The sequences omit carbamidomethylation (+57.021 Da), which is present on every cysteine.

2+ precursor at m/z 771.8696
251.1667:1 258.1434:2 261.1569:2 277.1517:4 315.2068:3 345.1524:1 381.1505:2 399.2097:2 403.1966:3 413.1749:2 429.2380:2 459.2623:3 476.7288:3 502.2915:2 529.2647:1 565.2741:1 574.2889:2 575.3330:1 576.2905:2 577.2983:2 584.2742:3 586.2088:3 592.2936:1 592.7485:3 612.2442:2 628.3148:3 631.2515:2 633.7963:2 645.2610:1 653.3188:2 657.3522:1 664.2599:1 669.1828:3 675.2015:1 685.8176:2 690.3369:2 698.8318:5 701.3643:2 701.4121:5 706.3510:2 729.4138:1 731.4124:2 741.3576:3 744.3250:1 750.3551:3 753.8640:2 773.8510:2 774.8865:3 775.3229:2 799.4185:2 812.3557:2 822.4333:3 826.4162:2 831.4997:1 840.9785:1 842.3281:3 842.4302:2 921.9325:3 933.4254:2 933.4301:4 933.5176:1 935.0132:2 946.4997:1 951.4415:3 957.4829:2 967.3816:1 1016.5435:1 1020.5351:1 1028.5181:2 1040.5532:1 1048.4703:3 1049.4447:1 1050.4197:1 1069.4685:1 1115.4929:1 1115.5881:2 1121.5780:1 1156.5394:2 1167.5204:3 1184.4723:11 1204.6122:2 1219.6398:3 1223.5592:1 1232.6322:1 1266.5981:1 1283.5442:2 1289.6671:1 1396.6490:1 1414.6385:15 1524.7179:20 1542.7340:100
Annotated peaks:
701.4121  y6
951.4415  y8
1167.5204  y10
584.2742  y10 2+
1266.5981  y11
633.7963  y11 2+
690.3369  y12 2+
277.1517  b2
592.2936  b5
842.3281  b7
1069.4685  b9
1184.4723  b10
1283.5442  b11
1396.6490  b12
933.4301  y8-H2O
1048.4703  y9-H2O
1049.4447  y9-NH3
459.2623  b4-H2O
574.2889  b5-H2O
1542.7340  prec
Best match: YLVTDPDNIDVLK plus a calcium ion in place of two protons (+37.947 Da), site not determined
Confidence in the match: 90%
Could also be: none close
Source protein: YaiO beta-barrel domain-containing protein (Fjoh_3923, A5FCY8)
Protein positions: 118-130
Taxon: Flavobacterium johnsoniae

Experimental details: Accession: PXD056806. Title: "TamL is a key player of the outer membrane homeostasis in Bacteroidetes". The sample is from Flavobacterium johnsoniae. Sample conditions: medium: CYE medium. Cleaved with trypsin. MS used: timsTOF Pro.